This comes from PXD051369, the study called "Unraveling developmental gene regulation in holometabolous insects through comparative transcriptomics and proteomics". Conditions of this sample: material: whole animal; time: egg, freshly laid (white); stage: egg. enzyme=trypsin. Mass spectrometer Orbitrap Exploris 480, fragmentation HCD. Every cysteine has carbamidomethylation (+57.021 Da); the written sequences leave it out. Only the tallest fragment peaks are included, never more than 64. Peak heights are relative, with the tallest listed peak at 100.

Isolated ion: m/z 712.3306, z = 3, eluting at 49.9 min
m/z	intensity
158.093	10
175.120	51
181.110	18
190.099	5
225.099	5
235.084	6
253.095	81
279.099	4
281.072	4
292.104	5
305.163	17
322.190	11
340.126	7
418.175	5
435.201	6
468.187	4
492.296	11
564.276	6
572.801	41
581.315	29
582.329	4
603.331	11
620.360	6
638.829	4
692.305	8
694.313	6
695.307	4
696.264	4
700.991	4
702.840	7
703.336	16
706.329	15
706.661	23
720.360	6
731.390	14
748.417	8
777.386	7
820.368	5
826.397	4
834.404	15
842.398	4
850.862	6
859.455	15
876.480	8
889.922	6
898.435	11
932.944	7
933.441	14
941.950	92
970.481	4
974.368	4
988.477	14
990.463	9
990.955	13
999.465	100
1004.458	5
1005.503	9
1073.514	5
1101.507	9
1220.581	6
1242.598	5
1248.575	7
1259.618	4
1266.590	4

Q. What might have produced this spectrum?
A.
#1 HDSQNNYDREQQQGLFR, very high, 99%

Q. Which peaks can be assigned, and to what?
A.
mz,ion
158.09,y1-NH3
175.12,y1
225.10,a2
235.08,b2-H2O
253.10,b2
279.10,int YD
305.16,y2-NH3
322.19,y2
340.13,b3
435.20,int YDR
468.19,b4
492.30,y4
572.80,y9-NH3++
581.32,y9++
603.33,y5-NH3
620.36,y5
638.83,y10++
706.33,precursor-H2O+++
706.66,precursor-NH3+++
720.36,y11++
731.39,y6-NH3
748.42,y6
777.39,y12++
834.40,y13++
850.86,b14++
859.46,y7-NH3
876.48,y7
889.92,y14-NH3++
898.44,y14++
932.94,y15-H2O++
933.44,y15-NH3++
941.95,y15++
974.37,b8
990.46,y16-H2O++
990.96,y16-NH3++
999.47,y16++
1259.62,y10-NH3

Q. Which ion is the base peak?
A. The ion at m/z 999.465 is y16++, corresponding to the last 16 residues (DSQNNYDREQQQGLFR), charge 2+.

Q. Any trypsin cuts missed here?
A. 1 (after R9).

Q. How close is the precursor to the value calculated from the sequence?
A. Calculation gives m/z 712.3265, hence an error of +5.8 ppm.

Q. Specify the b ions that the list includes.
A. b2, b3, b4, b8 and b14.